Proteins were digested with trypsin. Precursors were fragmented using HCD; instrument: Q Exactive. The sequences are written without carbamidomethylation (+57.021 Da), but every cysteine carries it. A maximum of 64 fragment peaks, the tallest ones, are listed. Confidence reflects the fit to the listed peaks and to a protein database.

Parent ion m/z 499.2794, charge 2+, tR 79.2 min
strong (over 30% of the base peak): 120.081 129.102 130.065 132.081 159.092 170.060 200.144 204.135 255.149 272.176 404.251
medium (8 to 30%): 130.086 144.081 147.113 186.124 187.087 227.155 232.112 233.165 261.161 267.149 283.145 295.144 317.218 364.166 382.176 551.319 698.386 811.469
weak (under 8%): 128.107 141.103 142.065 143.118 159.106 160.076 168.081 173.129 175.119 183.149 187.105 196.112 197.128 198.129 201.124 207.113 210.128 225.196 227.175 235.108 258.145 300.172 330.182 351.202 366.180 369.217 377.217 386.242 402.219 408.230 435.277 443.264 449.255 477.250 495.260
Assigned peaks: [(120.081, "F immonium"), (129.102, "y1-H2O"), (130.086, "y1-NH3"), (147.113, "y1"), (159.092, "W immonium"), (173.129, "int. SL-CO"), (186.124, "y2-H2O"), (187.105, "y2-NH3"), (201.124, "int. SL"), (204.135, "y2"), (207.113, "int. FS-CO"), (233.165, "int. LF-CO"), (235.108, "int. FS"), (258.145, "int. SLG"), (261.161, "int. LF"), (267.149, "int. FF-CO"), (272.176, "a2"), (295.144, "int. FF"), (300.172, "b2"), (317.218, "y3"), (364.166, "int. FFS-H2O"), (382.176, "int. FFS"), (386.242, "y4-H2O"), (404.251, "y4"), (408.230, "int. LFF"), (495.260, "int. LFFS"), (551.319, "y5"), (698.386, "y6"), (811.469, "y7")]
Proposed sequence: WLFFSLGK
Certainty: confident, 99%
PTMs: none; Calculated mass: 996.5433 Da; Bonds covered: 7 of 7; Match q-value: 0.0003; Neutral mass: 996.544 Da; Order taken from the database: none